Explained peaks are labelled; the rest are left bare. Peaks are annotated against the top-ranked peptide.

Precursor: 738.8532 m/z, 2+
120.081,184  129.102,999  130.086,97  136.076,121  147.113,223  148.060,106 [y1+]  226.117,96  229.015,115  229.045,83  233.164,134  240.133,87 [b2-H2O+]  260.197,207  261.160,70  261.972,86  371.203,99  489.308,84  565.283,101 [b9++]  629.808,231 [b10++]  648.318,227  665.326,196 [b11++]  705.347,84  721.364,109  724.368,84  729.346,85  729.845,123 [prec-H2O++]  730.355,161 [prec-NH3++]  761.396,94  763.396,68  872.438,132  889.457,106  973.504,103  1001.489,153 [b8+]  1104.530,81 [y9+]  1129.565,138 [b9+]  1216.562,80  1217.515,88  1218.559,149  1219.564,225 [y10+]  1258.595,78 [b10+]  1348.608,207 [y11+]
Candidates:
1) KEDIERMVQEAE (confidence 0.99)
Mods: none
Elemental formula: C60H101N17O24S
Theoretical neutral mass: 1475.6926 Da
Error: -0.5 ppm
Share of listed intensity explained: 32%
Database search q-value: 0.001
Organism: Homo sapiens
Measured neutral mass: 1475.692 Da
Order not fixed by the main ion series: I4-V8

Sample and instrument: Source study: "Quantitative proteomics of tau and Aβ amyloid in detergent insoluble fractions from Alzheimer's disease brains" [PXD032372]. The sample comes from Homo sapiens. Experimental condition: material: frontal cortex; clinical group: Alzheimer's disease. Digestion was done with Lys-N. How were the spectra acquired? On Orbitrap Eclipse, using HCD.